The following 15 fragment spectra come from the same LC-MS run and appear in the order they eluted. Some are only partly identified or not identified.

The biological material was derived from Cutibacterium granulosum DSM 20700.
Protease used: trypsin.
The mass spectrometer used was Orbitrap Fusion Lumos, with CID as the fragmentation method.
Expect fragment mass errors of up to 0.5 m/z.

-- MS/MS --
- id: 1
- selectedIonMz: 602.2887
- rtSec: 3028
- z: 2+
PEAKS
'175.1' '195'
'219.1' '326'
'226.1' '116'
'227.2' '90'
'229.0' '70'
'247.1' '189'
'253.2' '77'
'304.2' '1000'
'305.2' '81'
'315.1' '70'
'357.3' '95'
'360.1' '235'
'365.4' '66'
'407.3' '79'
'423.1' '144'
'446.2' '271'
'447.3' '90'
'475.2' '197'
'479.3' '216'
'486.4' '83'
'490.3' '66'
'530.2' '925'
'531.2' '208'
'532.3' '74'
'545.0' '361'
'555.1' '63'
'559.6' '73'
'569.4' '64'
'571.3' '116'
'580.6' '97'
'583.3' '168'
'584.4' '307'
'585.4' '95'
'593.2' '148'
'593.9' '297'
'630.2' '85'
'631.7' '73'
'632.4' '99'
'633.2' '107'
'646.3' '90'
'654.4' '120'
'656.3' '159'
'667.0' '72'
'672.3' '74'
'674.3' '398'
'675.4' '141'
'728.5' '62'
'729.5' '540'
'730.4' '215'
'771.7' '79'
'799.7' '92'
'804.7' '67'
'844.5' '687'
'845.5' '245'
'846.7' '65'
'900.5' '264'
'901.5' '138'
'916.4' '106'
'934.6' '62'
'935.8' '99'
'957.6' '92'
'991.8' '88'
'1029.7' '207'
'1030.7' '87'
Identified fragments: 175.1 y1, 304.2 y2, 530.2 y4, 729.5 y6, 365.4 y6^2+, 844.5 y7, 957.6 y8, 479.3 y8^2+, 545.0 y9^2+, 247.1 b2, 360.1 b3, 475.2 b4, 674.3 b6, 900.5 b8, 583.3 y5-H2O, 229.0 b2-H2O, 656.3 b6-H2O, 219.1 a2, 646.3 a6, 593.2 precursor-H2O^2+, 531.2 y4 13C, 675.4 b6 13C, 730.4 y6 13C, 845.5 y7 13C, 901.5 b8 13C
Potential peptides:
1. DMIDKAPEER (99%)
Monoisotopic mass: 1202.5601 Da
Matched intensity: 64%
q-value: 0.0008
Neutral mass: 1202.563 Da

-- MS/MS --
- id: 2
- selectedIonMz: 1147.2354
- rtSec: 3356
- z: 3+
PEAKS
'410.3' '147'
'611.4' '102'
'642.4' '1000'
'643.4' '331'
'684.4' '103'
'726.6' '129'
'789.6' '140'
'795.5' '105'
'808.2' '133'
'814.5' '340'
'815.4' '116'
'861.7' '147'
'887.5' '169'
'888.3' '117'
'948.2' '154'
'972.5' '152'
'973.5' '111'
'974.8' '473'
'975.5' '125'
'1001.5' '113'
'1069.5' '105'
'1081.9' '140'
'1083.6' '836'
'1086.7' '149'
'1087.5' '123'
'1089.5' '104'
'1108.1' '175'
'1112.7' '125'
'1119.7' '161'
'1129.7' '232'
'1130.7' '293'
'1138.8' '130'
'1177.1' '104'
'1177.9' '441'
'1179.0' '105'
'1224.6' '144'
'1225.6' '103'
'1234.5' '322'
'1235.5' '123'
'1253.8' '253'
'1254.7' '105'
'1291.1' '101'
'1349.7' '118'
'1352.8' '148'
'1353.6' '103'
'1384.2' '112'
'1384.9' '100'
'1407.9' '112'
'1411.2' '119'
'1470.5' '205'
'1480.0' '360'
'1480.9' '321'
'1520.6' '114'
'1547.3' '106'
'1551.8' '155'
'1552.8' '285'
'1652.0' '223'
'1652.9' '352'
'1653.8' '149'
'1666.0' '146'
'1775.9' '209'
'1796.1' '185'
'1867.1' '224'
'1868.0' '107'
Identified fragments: 1112.7 y10, 1551.8 y14, 1001.5 y18^2+, 1177.9 y22^2+, 1234.5 y23^2+, 1291.1 y24^2+, 1384.2 y26^2+, 1470.5 y28^2+, 972.5 b11, 1086.7 b12, 1108.1 b23^2+, 1547.3 b31^2+, 1089.5 b33^3+, 1069.5 b12-NH3, 973.5 b11 13C, 1087.5 b12 13C
Potential peptides:
1. SGAGEVTAADINPPASVTIHNPDLHIATLN[+0.9840]DDGR (65%)
2. SGAGEVTAADINPPASVTIHN[+0.9840]PDLHIATLNDDGR (5%)
3. something unlisted (30%)
Positional isomers that this scan does not fully resolve.
Neutral mass: 3438.684 Da

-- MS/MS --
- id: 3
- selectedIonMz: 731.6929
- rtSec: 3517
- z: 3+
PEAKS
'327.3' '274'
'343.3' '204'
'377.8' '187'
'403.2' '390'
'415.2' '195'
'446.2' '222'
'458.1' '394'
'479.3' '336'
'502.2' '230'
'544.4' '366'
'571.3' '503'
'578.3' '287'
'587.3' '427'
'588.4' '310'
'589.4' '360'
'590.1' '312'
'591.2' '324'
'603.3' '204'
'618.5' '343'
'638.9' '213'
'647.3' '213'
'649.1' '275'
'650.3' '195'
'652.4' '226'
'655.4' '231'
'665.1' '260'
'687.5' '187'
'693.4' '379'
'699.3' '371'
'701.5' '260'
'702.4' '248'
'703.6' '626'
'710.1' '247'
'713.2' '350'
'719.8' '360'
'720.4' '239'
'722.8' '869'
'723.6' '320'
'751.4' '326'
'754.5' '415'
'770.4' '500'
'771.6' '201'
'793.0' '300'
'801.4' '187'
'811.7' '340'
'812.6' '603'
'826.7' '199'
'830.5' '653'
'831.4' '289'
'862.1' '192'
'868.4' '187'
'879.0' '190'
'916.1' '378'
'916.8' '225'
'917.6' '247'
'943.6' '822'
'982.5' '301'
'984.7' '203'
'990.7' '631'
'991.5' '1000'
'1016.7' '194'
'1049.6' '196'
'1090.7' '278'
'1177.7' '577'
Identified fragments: 377.8 y6^2+, 1016.7 y8, 655.4 y11^2+, 811.7 y14^2+, 868.4 y15^2+, 327.3 b3, 458.1 b4, 571.3 b5, 1177.7 b11, 589.4 b11^2+, 720.4 b13^2+, 916.8 b16^2+, 343.3 y3-H2O, 754.5 y6 or y13^2+
Potential peptides:
1. VLNMIDTPGHVDFTYEVSR (99%)
Monoisotopic mass: 2192.0572 Da
Matched intensity: 20%
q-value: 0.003
Neutral mass: 2192.057 Da

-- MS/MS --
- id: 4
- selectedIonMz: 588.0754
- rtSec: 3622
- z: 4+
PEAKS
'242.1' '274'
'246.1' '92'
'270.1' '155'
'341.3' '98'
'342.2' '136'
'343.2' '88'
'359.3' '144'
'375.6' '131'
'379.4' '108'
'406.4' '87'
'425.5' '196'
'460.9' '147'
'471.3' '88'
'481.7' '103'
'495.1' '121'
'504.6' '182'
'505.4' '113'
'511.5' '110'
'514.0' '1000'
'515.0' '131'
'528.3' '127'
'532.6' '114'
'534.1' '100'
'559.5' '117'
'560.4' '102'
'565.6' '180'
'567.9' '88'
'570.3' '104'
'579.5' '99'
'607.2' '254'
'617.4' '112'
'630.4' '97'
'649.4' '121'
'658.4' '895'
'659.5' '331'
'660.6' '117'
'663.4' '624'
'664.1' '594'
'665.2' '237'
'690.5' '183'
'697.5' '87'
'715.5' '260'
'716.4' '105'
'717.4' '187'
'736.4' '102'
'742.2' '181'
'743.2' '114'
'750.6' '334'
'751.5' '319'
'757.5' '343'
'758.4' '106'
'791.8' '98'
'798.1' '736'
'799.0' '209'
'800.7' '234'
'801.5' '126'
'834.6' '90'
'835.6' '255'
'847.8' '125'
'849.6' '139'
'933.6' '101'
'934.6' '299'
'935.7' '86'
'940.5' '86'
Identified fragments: 940.5 y8, 715.5 y12^2+, 800.7 y14^2+, 242.1 b2, 849.6 b8, 425.5 b8^2+, 460.9 b9^2+, 511.5 b10^2+, 750.6 b7 or y13^2+
Potential peptides:
1. LQAKPVIVATQM[+15.9949]LESMIHAPR (75%)
2. LQAKPVIVATQMLESM[+15.9949]IHAPR (25%)
Positional isomers that this scan does not fully resolve.
Neutral mass: 2348.272 Da

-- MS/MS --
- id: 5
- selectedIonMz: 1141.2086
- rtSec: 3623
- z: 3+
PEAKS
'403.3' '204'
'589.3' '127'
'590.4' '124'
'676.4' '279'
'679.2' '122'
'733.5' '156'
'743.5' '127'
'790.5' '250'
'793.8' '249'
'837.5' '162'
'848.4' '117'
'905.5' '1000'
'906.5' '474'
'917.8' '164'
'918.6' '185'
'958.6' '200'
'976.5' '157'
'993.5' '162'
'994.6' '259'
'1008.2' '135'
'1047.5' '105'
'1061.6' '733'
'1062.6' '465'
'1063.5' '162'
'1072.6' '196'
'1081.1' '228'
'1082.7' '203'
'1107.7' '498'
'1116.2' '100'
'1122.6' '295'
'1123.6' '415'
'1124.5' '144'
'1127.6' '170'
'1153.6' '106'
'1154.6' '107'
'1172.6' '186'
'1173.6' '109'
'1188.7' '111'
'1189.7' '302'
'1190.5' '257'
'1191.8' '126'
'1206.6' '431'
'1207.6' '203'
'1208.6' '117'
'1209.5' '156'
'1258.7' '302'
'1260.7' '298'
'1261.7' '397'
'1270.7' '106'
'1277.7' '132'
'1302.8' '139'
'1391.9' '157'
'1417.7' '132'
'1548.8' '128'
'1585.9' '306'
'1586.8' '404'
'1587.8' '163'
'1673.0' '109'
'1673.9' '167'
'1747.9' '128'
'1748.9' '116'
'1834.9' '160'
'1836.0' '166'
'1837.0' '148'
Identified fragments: 403.3 y3, 589.3 y4, 676.4 y5, 790.5 y6, 905.5 y7, 1061.6 y9, 1189.7 y10, 1260.7 y11, 1585.9 y14, 793.8 y14^2+, 1673.0 y15, 1107.7 y20^2+, 837.5 b8, 993.5 b10, 1206.6 b12, 1277.7 b13, 1747.9 b17, 1834.9 b18, 1116.2 b22^2+, 1172.6 y10-NH3, 976.5 b10-NH3, 1188.7 b12-H2O, 906.5 y7 13C, 1062.6 y9 13C, 1173.6 y10-NH3 13C, 1190.5 y10 13C, 1207.6 b12 13C, 1748.9 b17 13C, 1836.0 b18 13C
Potential peptides:
1. KAFDGASC[+57.0215]GVNVALDNQSPDIAQGVN[+0.9840]NSWEVR picked at isotope +2 (80%)
2. KAFDGASC[+57.0215]GVNVALDNQSPDIAQGVNN[+0.9840]SWEVR picked at isotope +2 (10%)
Neutral mass: 3420.604 Da (M+2 peak)

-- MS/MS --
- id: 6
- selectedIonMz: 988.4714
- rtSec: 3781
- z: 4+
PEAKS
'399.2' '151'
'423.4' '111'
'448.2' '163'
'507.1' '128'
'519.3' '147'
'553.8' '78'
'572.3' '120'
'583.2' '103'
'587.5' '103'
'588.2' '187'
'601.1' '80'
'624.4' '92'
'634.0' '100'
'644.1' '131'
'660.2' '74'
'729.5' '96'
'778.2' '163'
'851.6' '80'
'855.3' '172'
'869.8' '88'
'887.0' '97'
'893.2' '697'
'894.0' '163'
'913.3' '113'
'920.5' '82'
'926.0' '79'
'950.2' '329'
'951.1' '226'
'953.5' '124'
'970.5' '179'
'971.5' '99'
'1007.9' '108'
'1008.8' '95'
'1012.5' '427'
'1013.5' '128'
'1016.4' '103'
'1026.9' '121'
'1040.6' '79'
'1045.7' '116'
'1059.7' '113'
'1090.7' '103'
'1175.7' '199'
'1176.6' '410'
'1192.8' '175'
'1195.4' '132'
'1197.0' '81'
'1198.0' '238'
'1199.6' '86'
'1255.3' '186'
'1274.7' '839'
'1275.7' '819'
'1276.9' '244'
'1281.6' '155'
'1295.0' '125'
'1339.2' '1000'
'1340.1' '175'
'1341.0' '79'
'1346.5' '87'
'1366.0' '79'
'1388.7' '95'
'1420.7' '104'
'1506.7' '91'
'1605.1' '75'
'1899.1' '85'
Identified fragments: none made
Potential peptides: no peptide assigned
Neutral mass: 3949.856 Da

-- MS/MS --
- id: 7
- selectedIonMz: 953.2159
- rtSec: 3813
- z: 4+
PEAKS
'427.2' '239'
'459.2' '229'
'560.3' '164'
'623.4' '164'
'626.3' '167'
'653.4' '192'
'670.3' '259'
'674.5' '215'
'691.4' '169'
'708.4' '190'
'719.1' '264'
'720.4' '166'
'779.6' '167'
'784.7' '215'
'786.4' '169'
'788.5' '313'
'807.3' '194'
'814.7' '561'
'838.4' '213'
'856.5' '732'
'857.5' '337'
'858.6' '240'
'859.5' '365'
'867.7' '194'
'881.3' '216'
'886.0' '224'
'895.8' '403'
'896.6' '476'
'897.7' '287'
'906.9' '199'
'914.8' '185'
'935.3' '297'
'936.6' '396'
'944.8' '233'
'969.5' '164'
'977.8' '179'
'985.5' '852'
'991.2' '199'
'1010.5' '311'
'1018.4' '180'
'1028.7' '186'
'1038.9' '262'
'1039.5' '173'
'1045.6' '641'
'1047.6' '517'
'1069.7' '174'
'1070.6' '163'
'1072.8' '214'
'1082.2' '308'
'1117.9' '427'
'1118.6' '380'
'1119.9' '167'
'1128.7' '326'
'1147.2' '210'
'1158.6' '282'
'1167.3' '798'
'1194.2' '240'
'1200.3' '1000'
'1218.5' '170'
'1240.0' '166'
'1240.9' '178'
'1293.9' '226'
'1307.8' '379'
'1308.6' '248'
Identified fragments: 459.2 y4, 814.7 y15^2+, 1038.9 y19^2+, 1082.2 y20^2+, 914.8 y26^3+, 985.5 y28^3+, 1047.6 y30^3+, 427.2 b4, 670.3 b6, 856.5 b8, 788.5 b15^2+, 867.7 b17^2+, 1218.5 b24^2+, 653.4 b6-NH3, 838.4 b8-H2O, 895.8 b18^2+ or y16^2+, 1010.5 y18^2+ or b20^2+, 1117.9 y21^2+ or b32^3+, 857.5 b8 13C
Potential peptides:
1. VLVDDQGEPDAVHSIASGLDYPGVGPQHAYFDQVGR picked at isotope +1 (65%)
2. VLVDDQGEPDAVHSIASGLDYPGVGPQ[+0.9840]HAYFDQVGR (20%)
3. something unlisted (15%)
Either deamidation, or the instrument picked a heavier isotope.
Neutral mass: 3808.834 Da (M+1 peak)

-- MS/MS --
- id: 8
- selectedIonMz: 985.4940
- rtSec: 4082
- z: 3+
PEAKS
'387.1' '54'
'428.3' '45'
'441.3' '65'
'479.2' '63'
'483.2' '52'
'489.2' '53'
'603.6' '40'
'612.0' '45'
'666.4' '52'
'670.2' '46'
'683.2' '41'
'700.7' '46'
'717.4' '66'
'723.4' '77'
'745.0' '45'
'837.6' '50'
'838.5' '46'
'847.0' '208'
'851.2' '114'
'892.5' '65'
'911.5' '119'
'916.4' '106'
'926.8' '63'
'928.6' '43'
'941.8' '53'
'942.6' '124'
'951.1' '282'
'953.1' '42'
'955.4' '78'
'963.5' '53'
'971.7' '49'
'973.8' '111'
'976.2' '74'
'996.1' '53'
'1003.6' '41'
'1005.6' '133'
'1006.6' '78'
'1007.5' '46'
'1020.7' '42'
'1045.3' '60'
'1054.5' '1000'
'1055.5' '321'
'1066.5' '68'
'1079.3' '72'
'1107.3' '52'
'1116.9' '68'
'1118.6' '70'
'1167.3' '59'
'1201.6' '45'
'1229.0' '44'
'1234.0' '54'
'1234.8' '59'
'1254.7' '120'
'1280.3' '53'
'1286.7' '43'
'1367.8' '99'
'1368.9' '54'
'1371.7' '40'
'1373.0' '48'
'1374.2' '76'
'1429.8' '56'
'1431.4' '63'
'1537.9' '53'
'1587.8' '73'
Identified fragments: 489.2 y4, 723.4 y6, 1054.5 y9, 1254.7 y11, 1367.8 y12, 1537.9 y14, 1005.6 b9, 1201.6 b11, 745.0 b14^2+, 1587.8 b15, 851.2 b16^2+, 951.1 b18^2+, 1006.6 b9 13C, 1055.5 y9 13C, 1368.9 y12 13C
Potential peptides:
1. RDAEAYLGEPVTN[+0.9840]AVITVPAYFSDAQR (85%)
2. something unlisted (15%)
Monoisotopic mass: 2953.4458 Da
Matched intensity: 45%
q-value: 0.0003
Neutral mass: 2953.460 Da

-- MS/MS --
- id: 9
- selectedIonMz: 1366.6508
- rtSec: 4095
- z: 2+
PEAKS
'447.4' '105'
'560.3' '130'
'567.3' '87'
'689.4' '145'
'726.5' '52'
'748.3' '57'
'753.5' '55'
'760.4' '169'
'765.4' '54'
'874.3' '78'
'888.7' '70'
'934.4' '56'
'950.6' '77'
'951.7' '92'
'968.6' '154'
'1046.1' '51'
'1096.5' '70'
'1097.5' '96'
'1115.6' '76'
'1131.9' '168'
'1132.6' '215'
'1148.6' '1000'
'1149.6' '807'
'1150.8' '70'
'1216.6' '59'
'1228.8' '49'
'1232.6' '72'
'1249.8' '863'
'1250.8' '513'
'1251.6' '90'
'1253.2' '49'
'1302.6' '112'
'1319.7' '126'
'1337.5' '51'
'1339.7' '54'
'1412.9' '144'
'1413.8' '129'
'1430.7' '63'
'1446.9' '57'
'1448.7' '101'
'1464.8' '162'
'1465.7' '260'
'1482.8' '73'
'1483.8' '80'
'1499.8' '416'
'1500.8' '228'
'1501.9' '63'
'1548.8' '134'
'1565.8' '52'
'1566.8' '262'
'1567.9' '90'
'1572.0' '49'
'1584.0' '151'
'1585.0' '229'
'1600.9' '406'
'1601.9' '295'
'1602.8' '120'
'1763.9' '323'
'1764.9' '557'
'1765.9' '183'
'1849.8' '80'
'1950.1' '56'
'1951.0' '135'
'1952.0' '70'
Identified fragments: 447.4 y4, 560.3 y5, 689.4 y6, 760.4 y7, 1413.8 y12, 1500.8 y13, 1764.9 y15, 1951.0 y16, 1253.2 y21^2+, 968.6 b8, 1319.7 b11, 1483.8 y13-NH3, 567.3 b5-NH3, 765.4 b7-NH3, 950.6 b8-H2O, 951.7 b8-NH3, 1464.8 b12-H2O, 1465.7 b12-NH3, 1565.8 b13-H2O, 1566.8 b13-NH3, 1501.9 y13 13C, 1567.9 b13-NH3 13C, 1765.9 y15 13C, 1952.0 y16 13C
Potential peptides:
1. NILENPTWYTSYTPYQ[+0.9840]AEISQGR (50%)
2. NILEN[+0.9840]PTWYTSYTPYQAEISQGR (10%)
3. something unlisted (40%)
Positional isomers that this scan does not fully resolve.
Neutral mass: 2731.287 Da

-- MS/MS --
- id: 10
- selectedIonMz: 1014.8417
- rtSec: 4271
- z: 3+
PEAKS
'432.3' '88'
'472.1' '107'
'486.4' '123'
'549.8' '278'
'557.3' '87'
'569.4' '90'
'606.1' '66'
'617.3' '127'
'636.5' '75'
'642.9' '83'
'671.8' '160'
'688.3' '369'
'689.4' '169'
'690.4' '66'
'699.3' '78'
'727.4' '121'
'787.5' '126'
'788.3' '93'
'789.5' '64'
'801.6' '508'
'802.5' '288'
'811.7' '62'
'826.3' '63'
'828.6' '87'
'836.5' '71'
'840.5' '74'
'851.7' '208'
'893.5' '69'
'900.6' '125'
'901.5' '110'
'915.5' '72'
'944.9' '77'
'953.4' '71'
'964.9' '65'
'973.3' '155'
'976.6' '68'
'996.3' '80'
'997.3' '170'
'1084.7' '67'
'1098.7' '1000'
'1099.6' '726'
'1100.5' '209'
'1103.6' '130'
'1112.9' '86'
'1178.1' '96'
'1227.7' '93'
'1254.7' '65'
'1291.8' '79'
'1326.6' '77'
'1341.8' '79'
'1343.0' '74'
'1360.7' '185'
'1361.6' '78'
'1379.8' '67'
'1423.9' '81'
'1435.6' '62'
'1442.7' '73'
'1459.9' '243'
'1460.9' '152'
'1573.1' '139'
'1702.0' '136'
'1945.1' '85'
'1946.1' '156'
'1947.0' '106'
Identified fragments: 432.3 y4, 617.3 y6, 688.3 y7, 801.6 y8, 900.6 y9, 1098.7 y11, 549.8 y11^2+, 1227.7 y12, 642.9 y13^2+, 1341.8 y14, 671.8 y14^2+, 569.4 b6, 727.4 b8, 828.6 b9, 1360.7 b14, 1459.9 b15, 1573.1 b16, 1702.0 b17, 851.7 b17^2+, 1945.1 b20, 973.3 b20^2+, 1178.1 b24^2+, 486.4 y5-NH3, 1442.7 b15-NH3, 1112.9 b23-H2O^2+, 915.5 a10, 689.4 y7 13C, 802.5 y8 13C, 1099.6 y11 13C, 1361.6 b14 13C, 1460.9 b15 13C
Potential peptides:
1. AVGIDLGTTN[+0.9840]SC[+57.0215]VAVLEGGEPTVIANAEGAR (90%)
Monoisotopic mass: 3041.4975 Da
Matched intensity: 68%
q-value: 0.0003
Neutral mass: 3041.503 Da

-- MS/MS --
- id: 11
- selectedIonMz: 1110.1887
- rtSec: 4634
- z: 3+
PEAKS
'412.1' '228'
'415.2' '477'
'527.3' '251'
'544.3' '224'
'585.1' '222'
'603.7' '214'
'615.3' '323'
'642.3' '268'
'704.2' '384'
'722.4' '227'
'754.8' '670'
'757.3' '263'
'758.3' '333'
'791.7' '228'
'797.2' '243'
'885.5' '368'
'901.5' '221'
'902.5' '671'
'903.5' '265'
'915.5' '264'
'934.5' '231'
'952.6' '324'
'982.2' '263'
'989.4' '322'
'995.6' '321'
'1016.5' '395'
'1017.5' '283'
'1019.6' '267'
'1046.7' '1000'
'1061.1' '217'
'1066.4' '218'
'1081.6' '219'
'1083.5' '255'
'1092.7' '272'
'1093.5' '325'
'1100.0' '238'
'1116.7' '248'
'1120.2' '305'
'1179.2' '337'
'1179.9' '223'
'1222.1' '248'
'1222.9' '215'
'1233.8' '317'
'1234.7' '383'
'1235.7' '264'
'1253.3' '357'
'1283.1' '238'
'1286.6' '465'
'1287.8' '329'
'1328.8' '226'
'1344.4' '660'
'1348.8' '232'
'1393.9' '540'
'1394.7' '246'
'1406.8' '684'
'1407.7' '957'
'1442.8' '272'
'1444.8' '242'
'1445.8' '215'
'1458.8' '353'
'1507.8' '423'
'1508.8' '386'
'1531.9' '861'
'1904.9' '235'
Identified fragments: none made
Potential peptides: unknown
Neutral mass: 3327.544 Da

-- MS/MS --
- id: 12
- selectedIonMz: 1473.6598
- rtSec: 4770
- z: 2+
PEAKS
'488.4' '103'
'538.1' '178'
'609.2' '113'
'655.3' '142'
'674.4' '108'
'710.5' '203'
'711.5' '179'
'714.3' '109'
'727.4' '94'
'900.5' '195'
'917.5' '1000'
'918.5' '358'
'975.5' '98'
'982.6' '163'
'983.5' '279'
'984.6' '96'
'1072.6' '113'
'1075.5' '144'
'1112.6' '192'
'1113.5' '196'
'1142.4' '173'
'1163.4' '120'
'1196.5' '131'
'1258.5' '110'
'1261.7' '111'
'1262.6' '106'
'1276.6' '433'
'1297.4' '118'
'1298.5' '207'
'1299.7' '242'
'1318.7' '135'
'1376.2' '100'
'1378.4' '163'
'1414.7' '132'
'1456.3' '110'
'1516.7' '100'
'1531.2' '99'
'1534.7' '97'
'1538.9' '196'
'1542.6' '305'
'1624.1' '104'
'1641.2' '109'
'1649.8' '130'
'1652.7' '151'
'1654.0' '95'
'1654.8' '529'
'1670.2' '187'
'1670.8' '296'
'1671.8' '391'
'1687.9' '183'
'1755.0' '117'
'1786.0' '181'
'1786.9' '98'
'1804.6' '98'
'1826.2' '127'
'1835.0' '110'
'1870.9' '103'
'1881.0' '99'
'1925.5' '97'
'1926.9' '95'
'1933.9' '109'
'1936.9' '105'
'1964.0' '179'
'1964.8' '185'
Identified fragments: 538.1 y4, 609.2 y5, 710.5 y6, 983.5 y8, 1112.6 y9, 1298.5 y10, 1542.6 y12, 1670.8 y13, 917.5 b8, 1276.6 b11, 1835.0 b15, 1964.0 b16, 1652.7 y13-H2O, 655.3 b6-H2O, 1258.5 b11-H2O, 1516.7 b13-NH3, 918.5 b8 13C, 984.6 y8 13C, 1964.8 b16 13C
Potential peptides:
1. YPLVSIEDPFDQEDWESWTAFN[+0.9840]EK (80%)
2. something unlisted (20%)
Neutral mass: 2945.305 Da

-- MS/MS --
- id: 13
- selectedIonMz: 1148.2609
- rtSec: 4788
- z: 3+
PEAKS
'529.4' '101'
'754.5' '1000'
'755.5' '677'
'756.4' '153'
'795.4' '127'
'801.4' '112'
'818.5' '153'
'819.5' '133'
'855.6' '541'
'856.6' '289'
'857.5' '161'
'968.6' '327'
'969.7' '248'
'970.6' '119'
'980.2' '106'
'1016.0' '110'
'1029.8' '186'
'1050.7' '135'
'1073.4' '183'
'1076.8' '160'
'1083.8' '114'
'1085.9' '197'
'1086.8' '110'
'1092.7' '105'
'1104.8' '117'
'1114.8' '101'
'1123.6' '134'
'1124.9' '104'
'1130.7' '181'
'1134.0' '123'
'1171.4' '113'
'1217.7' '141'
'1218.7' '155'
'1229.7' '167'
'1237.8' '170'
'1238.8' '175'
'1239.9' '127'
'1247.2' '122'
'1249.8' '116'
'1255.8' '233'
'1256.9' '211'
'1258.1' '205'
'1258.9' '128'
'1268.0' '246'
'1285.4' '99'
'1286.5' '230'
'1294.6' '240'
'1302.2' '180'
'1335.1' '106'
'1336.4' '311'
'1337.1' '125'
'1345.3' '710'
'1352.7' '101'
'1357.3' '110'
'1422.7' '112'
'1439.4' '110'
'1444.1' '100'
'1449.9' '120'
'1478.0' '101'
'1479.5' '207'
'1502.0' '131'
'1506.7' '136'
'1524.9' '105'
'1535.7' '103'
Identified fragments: 754.5 y7, 855.6 y8, 968.6 y9, 1255.8 y12, 1302.2 y25^2+, 1352.7 y26^2+, 1524.9 y29^2+, 1345.3 b26^2+, 1336.4 b26-H2O^2+, 856.6 y8 13C, 969.7 y9 13C, 1256.9 y12 13C
Potential peptides:
1. HAVSC[+57.0215]ALTSFLDGQ[+0.9840]ESVLASIGTELTPVLQAAR (50%)
2. HAVSC[+57.0215]ALTSFLDGQESVLASIGTELTPVLQAAR picked at isotope +1 (5%)
3. something unlisted (45%)
Either deamidation, or the instrument picked a heavier isotope.
Neutral mass: 3441.761 Da

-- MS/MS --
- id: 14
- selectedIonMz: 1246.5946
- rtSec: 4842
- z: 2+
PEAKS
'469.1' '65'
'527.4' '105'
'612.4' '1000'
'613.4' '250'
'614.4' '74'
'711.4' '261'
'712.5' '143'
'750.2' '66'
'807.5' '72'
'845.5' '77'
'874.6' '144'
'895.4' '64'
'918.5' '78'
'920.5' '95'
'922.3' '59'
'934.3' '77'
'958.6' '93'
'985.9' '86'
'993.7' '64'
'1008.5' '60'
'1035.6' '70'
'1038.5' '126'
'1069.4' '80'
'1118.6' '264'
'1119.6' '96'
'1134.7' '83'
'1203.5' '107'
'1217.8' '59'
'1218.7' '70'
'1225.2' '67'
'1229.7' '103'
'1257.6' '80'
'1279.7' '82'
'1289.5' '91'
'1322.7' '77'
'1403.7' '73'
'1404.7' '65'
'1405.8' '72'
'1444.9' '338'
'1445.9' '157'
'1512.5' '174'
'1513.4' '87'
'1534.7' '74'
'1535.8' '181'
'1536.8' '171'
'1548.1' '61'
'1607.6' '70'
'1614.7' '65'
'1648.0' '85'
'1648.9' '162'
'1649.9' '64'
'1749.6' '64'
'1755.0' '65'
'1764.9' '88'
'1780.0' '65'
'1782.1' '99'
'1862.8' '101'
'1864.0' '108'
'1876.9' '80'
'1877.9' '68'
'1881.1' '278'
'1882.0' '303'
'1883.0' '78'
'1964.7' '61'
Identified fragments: 612.4 y5, 711.4 y6, 874.6 y7, 1118.6 y9, 1217.8 y10, 1403.7 y12, 1534.7 y13, 1648.0 y14, 1038.5 y18^2+, 845.5 b7, 958.6 b8, 1782.1 b15, 1881.1 b16, 1257.6 b11-H2O, 1764.9 b15-NH3, 1862.8 b16-H2O, 613.4 y5 13C, 1119.6 y9 13C, 1404.7 y12 13C, 1882.0 b16 13C
Potential peptides:
1. WTQ[+0.9840]SILDLMDAVDEYVPQPDR (25%)
2. something unlisted (75%)
Neutral mass: 2491.175 Da

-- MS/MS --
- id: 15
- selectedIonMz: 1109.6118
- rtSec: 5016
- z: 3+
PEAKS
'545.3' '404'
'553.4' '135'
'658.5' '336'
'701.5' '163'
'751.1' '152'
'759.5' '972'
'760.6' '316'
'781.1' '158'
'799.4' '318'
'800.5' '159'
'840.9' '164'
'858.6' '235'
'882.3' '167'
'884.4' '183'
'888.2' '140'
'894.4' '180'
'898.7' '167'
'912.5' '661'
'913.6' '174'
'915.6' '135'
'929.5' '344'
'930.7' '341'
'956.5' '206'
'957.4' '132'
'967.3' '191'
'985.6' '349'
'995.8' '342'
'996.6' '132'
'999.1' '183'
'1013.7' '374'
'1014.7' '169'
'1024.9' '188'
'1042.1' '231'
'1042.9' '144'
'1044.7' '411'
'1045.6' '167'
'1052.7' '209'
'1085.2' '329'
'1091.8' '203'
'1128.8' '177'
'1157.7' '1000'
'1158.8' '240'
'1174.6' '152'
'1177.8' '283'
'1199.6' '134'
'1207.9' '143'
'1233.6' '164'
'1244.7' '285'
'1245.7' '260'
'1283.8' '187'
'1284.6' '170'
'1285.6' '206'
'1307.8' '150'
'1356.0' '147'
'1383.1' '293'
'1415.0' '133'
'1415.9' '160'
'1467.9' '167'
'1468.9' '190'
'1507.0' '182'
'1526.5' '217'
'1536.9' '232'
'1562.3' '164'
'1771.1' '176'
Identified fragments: 545.3 y5, 658.5 y6, 759.5 y7, 858.6 y8, 929.5 y9, 1044.7 y10, 1157.7 y11, 1244.7 y12, 1415.0 y14, 799.4 b8, 912.5 b9, 1013.7 b10, 1468.9 b15, 985.6 b20^2+, 1042.1 b21^2+, 1562.3 b31^2+, 1052.7 b11-H2O, 898.7 b18-H2O^2+, 760.6 y7 13C, 800.5 b8 13C, 913.6 b9 13C, 1014.7 b10 13C, 1045.6 y10 13C, 1158.8 y11 13C, 1245.7 y12 13C
Potential peptides:
1. AMLADIAILTGGQ[+0.9840]VISEEVGLSLDAVTLDLLGK (45%)
2. AMLADIAILTGGQVISEEVGLSLDAVTLDLLGK picked at isotope +1 (20%)
3. something unlisted (35%)
Either deamidation, or the instrument picked a heavier isotope.
Neutral mass: 3325.814 Da